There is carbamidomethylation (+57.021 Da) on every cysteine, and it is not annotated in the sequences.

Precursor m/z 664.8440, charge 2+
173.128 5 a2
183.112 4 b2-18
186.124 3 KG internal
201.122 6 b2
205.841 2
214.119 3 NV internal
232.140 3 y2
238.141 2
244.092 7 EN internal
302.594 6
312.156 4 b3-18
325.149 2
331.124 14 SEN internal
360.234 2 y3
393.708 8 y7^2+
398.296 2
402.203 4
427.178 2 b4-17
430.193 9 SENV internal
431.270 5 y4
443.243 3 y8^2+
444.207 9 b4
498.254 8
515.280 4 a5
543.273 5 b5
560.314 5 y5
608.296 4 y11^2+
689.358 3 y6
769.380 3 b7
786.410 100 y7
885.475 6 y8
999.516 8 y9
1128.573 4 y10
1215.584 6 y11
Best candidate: ISENVPEEAKGR
Estimated confidence: 99%
Mods: none
Elemental formula: C55H93N17O21
Mass error: +0.2 ppm
Intensity explained: 90%
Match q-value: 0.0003
Observed mass: 1327.673 Da
Order taken from the database: G11-R12

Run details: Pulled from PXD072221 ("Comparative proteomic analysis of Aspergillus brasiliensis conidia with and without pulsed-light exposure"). Sample species: Aspergillus brasiliensis CBS 101740. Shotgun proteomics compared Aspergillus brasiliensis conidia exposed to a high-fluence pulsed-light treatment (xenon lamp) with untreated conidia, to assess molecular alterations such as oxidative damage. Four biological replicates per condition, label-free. Experimental condition: strain: CBS 101740; material: conidia; treatment: untreated control; dose: 0 J/cm2. enzyme=trypsin. Spectra were acquired on Q Exactive HF.